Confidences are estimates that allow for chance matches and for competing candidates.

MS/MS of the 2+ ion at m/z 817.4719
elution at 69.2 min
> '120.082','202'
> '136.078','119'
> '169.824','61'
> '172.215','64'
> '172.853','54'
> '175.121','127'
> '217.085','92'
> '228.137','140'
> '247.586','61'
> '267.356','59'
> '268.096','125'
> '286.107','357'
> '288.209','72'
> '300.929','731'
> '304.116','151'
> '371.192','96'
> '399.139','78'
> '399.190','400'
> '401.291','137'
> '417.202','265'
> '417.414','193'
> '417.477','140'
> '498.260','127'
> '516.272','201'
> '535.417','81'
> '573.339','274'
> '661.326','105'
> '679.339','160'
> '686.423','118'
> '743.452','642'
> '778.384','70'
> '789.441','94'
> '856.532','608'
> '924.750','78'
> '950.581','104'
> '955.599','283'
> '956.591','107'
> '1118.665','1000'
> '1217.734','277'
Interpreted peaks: [(175.121, "y1"), (288.209, "y2"), (401.291, "y3"), (573.339, "y5"), (686.423, "y6"), (743.452, "y7"), (856.532, "y8"), (955.599, "y9"), (1118.665, "y10"), (1217.734, "y11"), (217.085, "b2"), (304.116, "b3"), (417.202, "b4"), (516.272, "b5"), (679.339, "b6"), (286.107, "b3-H2O"), (399.190, "b4-H2O"), (498.260, "b5-H2O"), (661.326, "b6-H2O"), (228.137, "internal GLG"), (136.078, "imm(Y)")]
Top candidate: DTSLVYVIGLGDILR
Estimated confidence: 99%
Also possible: none in contention
PTMs: none
Chemical formula: C74H124N18O23
Precursor mass error: +12.6 ppm
Intensity explained: 70%
Bond coverage: 12 of 14
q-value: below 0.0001
Measured neutral mass: 1632.929 Da

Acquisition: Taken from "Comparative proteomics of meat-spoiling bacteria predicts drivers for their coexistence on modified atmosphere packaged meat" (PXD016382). The sample: material: bacterial cells; medium: meat simulation medium; time: exponential growth phase. Proteins were subjected to digestion with trypsin. Instrument = Q Exactive HF-X; fragmentation = HCD.